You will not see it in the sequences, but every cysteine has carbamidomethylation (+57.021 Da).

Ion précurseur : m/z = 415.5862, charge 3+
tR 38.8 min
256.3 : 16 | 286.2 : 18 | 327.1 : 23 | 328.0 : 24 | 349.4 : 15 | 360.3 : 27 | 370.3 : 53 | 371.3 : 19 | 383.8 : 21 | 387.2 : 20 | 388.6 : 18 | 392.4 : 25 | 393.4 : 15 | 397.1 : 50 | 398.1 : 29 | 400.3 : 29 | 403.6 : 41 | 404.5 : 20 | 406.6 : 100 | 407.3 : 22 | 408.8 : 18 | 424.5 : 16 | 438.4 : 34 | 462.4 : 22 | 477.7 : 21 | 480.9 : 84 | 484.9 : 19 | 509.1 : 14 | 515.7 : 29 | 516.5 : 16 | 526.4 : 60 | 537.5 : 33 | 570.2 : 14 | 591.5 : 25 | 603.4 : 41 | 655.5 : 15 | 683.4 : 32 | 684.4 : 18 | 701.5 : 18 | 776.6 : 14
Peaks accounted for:
- y2+, 256.3
- y3+, 370.3
- y5+, 526.4
- y6++, 328.0
- y7++, 392.4
- b3+, 349.4
- b4+, 462.4
- b5+, 591.5
- b6++, 360.3
- b7+, 776.6
- b8++, 438.4
- y3+ isotope, 371.3
Leading candidate: K(+8)LVIEQGVNAR(+10), firm
PTMs: a heavy SILAC label on K1 and a heavy SILAC label on R11
Molecular formula: C41[13C]12H95N11[15N]6O16
Monoisotopic mass: 1243.7367 Da
Precursor error: +0.0 ppm
Share of listed intensity explained: 30%
Bond coverage: 7 of 10
Source protein: D-alanine--D-alanine ligase (ddl, A6QIS7)
Protein positions: 209-219
Protein's organism: Staphylococcus aureus
Precursor neutral mass: 1243.737 Da

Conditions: Species: Staphylococcus aureus subsp. aureus str. Newman. Proteolytic enzyme: trypsin. Fragmentation method: CID. Fragment m/z values are accurate only to about 0.5.